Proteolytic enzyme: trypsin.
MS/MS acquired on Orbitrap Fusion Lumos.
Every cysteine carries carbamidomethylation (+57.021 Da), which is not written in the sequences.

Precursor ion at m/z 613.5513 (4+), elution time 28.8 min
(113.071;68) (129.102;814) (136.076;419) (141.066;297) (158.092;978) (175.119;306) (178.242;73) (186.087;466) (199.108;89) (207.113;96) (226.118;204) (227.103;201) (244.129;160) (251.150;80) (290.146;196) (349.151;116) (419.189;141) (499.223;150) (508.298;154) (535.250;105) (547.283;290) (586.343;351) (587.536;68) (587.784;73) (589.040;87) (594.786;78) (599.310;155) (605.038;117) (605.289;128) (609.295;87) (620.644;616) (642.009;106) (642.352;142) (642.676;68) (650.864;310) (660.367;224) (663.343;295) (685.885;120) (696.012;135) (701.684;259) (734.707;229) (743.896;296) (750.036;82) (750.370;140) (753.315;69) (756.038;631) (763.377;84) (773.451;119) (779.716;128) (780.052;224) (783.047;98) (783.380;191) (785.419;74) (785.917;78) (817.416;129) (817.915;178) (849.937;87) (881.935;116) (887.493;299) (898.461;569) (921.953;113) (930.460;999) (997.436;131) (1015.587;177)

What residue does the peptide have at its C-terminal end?
Arginine, i.e. R.

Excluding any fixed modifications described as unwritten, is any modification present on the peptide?
Yep: oxidation on M8.

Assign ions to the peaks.
- Y immonium, 136.08
- a2, 158.09
- y1, 175.12
- b2, 186.09
- internal PE-28, 199.11
- internal PE, 227.10
- internal DK, 244.13
- y2, 290.15
- b3, 349.15
- y3, 419.19
- y8^2+, 508.30
- y4, 547.28
- y10^2+, 586.34
- p-17^4+, 609.30
- y16^3+, 620.64
- y5-18, 642.35
- y11^2+, 650.86
- y5, 660.37
- y17^3+, 663.34
- y18^3+, 701.68
- y13^2+, 743.90
- y19^3+, 756.04
- y6, 773.45
- y20^3+, 779.72
- y20^3+ isotope, 780.05
- y14-64^2+, 785.42
- y14-64^2+ isotope, 785.92
- y14^2+, 817.42
- y14^2+ isotope, 817.92
- y15-64^2+, 849.94
- y15^2+, 881.94
- y7, 887.49
- y16-64^2+, 898.46
- y16-17^2+, 921.95
- y16^2+, 930.46
- y8, 1015.59

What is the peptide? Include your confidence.
NAYDKPEM(ox)GEEGVKNLLKEDR
Confidence: almost certain, 99%

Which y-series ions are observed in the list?
y1, y2, y3, y4, y5, y6, y7, y8, y10, y11, y13, y14, y15, y16, y17, y18, y19 and y20.